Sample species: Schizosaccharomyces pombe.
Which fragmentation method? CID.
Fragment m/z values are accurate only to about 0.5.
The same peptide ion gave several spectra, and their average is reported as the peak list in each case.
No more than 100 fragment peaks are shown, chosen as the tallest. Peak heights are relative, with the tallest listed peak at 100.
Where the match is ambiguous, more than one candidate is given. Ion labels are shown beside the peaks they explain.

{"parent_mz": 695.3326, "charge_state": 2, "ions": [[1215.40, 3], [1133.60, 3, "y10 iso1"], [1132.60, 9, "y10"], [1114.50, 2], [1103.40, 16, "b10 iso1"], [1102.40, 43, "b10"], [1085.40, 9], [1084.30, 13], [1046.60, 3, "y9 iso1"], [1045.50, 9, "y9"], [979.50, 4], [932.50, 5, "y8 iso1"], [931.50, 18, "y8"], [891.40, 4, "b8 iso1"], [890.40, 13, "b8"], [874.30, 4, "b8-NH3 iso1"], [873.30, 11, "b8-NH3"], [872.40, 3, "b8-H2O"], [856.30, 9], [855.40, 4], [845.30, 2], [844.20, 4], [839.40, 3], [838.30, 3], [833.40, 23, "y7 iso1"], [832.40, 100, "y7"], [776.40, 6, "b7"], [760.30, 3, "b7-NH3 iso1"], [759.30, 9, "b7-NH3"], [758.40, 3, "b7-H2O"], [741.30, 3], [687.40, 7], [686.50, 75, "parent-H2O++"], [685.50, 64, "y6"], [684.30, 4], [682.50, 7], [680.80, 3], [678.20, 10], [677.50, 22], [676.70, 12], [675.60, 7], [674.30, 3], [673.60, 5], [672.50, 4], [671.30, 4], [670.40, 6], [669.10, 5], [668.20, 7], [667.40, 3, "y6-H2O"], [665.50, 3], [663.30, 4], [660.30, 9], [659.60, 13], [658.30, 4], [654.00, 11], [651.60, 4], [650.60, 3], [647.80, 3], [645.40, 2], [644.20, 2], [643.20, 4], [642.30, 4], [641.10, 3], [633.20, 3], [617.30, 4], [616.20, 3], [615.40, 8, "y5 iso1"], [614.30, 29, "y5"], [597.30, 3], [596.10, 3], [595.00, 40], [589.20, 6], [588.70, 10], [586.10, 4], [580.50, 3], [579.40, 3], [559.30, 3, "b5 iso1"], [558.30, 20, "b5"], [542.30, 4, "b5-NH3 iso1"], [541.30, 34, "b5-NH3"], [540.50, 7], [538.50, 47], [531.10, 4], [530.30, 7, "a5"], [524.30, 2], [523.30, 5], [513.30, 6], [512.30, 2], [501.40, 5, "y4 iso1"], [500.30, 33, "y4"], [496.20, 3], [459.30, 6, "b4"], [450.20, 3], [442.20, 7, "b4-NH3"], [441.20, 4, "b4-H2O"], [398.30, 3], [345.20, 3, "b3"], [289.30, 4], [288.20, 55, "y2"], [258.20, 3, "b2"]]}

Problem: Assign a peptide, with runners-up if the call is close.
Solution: C(cam)PSNVFANPDIR
Conf.: very high, 99%

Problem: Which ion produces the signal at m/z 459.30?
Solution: For m/z 459.30, the assignment is b4: the first 4 residues (CPSN), charge 1+.

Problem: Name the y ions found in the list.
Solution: y2, y4, y5, y6, y7, y8, y9 and y10.

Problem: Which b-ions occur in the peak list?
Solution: b2, b3, b4, b5, b7, b8 and b10.